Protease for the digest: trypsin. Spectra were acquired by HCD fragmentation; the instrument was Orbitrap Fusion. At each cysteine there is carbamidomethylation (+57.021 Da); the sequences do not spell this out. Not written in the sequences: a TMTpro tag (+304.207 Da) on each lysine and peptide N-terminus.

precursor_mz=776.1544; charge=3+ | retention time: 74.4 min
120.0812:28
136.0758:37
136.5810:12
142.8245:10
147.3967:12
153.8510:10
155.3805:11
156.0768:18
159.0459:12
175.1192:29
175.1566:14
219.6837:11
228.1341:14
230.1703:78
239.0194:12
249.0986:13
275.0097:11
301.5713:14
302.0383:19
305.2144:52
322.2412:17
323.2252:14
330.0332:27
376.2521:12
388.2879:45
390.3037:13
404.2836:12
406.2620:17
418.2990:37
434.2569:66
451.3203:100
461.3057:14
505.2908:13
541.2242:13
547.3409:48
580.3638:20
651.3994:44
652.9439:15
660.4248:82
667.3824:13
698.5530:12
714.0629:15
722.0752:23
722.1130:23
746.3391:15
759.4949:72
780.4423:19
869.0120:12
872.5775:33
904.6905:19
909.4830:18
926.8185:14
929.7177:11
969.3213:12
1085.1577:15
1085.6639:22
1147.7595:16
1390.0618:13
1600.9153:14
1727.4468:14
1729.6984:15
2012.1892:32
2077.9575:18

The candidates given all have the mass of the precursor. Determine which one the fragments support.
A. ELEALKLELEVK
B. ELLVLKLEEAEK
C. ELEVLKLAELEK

Option B.

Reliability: firm
Peaks accounted for:
- 305.2144: intact tag
- 406.2620: a1
- 434.2569: b1
- 451.3203: y1
- 547.3409: b2
- 580.3638: y2
- 651.3994: y3
- 652.9439: b6²⁺
- 660.4248: b3
- 759.4949: b4
- 780.4423: y4
- 872.5775: b5
- 909.4830: y5